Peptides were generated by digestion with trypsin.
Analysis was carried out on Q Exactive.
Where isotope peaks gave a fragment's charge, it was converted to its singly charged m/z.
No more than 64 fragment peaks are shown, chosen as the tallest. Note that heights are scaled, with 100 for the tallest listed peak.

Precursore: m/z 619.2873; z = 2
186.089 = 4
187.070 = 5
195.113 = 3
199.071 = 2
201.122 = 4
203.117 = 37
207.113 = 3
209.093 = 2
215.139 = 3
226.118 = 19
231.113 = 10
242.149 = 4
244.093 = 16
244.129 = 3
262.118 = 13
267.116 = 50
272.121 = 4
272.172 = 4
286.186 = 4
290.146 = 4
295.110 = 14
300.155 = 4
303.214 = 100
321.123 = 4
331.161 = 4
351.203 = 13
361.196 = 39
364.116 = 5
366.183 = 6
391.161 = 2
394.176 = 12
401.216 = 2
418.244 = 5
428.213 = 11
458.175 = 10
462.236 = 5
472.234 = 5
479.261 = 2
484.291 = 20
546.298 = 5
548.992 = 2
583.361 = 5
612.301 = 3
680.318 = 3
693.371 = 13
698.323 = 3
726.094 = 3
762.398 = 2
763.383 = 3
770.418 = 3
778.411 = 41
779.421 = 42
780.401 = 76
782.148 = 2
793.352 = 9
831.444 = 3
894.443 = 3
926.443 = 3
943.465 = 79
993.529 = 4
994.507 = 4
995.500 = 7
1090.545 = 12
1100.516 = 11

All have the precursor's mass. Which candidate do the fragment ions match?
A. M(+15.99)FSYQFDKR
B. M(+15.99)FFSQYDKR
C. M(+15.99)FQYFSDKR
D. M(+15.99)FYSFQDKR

D, i.e. M(+15.99)FYSFQDKR. b and y ion matches: 7 for A, 6 for B, 6 for C and 10 for D.

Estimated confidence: 99%
Peak annotations: 303.214: y(2) | 418.244: y(3) | 546.298: y(4) | 693.371: y(5) | 780.401: y(6) | 943.465: y(7) | 472.234: y(7) 2+ | 1090.545: y(8) | 295.110: b(2) | 458.175: b(3) | 286.186: y(2)-NH3 | 401.216: y(3)-NH3 | 762.398: y(6)-H2O | 763.383: y(6)-NH3 | 926.443: y(7)-NH3 | 231.113: b(2)-CH4SO | 394.176: b(3)-CH4SO | 267.116: a(2) | 244.093: int(QD) | 244.129: int(DK) | 391.161: int(FQD)